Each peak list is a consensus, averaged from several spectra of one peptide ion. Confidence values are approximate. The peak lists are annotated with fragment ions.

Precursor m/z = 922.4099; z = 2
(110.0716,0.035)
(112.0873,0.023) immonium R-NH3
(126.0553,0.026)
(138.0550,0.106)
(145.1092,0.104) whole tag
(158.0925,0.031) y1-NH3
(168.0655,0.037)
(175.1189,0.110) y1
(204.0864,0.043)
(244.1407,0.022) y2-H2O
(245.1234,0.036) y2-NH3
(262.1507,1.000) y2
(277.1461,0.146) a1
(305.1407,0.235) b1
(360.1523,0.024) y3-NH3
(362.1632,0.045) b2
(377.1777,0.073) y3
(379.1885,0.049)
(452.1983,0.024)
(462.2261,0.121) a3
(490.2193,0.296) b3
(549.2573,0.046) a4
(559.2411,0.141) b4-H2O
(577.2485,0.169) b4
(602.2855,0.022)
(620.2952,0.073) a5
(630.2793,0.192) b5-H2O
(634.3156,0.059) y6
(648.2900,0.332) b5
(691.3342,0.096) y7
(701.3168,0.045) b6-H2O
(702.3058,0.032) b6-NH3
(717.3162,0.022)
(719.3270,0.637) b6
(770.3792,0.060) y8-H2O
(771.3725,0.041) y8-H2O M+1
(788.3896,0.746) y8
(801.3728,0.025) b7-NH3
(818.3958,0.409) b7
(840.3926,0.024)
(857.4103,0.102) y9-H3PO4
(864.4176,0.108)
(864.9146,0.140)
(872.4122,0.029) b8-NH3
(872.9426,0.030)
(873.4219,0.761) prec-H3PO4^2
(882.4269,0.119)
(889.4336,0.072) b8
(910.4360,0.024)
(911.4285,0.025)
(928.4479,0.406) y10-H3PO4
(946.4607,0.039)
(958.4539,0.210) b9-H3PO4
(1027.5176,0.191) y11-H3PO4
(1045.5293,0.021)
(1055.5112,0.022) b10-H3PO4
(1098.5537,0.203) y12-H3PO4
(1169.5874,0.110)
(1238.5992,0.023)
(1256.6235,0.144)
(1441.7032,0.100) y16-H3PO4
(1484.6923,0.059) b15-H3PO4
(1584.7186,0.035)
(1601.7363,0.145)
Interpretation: [+144.1021]-C[+57.0215]GQSAAVAS[+79.9663]PGGSIDSR (prob. 0.99)
Molecular formula: C67[13C]3H119N23[15N]O30PS | Calculated mass: 1842.8053 Da | From protein: Filamin-A (Flna, Q8BTM8) | Protein's organism: Mus musculus | Residues the ladder does not order: G12-I14

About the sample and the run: The sample was taken from Mus musculus. How were the ions fragmented? By HCD.